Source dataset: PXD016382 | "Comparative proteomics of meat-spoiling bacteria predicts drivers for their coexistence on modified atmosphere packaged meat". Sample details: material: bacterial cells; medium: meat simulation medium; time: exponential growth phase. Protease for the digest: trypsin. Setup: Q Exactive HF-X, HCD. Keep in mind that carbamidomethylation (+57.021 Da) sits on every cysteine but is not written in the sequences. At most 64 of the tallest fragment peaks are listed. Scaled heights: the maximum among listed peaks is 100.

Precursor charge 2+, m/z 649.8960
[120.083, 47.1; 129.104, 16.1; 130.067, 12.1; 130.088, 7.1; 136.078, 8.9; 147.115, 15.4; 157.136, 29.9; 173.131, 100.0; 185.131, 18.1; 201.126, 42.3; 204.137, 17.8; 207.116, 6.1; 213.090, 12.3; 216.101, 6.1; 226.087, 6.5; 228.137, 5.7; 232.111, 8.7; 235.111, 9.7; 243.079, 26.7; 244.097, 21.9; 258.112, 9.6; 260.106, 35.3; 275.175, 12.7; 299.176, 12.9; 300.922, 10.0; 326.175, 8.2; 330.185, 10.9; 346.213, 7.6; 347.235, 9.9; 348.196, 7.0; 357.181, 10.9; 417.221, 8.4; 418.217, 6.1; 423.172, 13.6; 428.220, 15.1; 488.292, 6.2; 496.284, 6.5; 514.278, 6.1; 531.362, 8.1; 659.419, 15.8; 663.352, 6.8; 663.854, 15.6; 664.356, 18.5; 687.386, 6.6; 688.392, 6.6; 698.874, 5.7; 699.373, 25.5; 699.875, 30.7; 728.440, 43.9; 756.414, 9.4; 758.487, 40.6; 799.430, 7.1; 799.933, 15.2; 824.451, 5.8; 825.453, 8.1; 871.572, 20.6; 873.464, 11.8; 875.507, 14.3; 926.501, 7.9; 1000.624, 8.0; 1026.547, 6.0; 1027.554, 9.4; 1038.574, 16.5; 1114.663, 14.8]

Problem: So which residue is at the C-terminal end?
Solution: Lysine, written K.

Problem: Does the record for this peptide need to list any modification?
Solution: No.

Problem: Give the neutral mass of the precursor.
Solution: 1297.777 Da, calculated as (m/z − 1.00728) × 2.

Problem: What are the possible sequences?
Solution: ALNEIVQALTVK
Confidence: near certain

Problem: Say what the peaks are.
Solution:
129.104: y1-H2O
130.088: y1-NH3
147.115: y1
157.136: a2
185.131: b2
299.176: b3
347.235: y3
357.181: internal-LNE
428.220: b4
531.362: y5
659.419: y6
758.487: y7
871.572: y8
1000.624: y9
1114.663: y10